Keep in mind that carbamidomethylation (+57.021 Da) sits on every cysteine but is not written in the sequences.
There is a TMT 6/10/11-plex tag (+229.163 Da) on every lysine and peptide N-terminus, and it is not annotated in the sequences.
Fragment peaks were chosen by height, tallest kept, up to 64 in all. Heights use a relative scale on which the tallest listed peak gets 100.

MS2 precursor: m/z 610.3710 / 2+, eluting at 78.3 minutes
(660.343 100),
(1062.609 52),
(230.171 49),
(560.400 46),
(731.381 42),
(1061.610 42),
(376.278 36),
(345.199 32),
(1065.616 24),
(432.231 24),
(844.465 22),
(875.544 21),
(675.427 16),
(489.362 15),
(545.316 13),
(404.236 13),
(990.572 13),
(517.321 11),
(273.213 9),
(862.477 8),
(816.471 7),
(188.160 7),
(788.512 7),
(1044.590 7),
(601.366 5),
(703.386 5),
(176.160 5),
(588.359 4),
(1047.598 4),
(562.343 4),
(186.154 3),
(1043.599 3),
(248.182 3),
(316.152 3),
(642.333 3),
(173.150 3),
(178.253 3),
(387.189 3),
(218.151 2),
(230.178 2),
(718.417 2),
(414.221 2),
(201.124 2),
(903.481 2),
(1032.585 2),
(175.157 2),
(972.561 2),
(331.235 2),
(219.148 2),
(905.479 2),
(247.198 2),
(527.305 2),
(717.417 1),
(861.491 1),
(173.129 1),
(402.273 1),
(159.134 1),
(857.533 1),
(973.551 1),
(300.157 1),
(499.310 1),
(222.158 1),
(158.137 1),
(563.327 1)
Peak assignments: 376.278 y1 +K | 489.362 y2 +L | 560.400 y3 +A | 675.427 y4 +D | 788.512 y5 +L | 875.544 y6 +S | 345.199 b1 +D | 432.231 b2 +S | 545.316 b3 +L | 660.343 b4 +D | 731.381 b5 +A | 844.465 b6 +L | 857.533 y6-H2O | 414.221 b2-H2O | 527.305 b3-H2O | 642.333 b4-H2O | 404.236 a2 | 517.321 a3 | 703.386 a5 | 816.471 a6 | 601.366 parent-H2O(2+) | 173.129 int. SL-CO | 201.124 int. SL | 300.157 int. LDA | 316.152 int. SLD | 387.189 int. SLDA | 230.171 intact tag
First choice: DSLDALK (confidence 70%); else DSIDAIK (confidence 25%)
The sequence fits with Ile and with Leu.
Neutral mass: 1218.727 Da

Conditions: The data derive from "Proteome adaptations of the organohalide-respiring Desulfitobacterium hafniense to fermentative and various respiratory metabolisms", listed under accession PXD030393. The biological source of the sample is Desulfitobacterium hafniense DCB-2. Recorded for this sample: strain: DCB-2; material: cells; extract: OFF-Gel peptide fraction; fraction: 01. Proteolysis was carried out with trypsin. Setup: Orbitrap Fusion Lumos, HCD.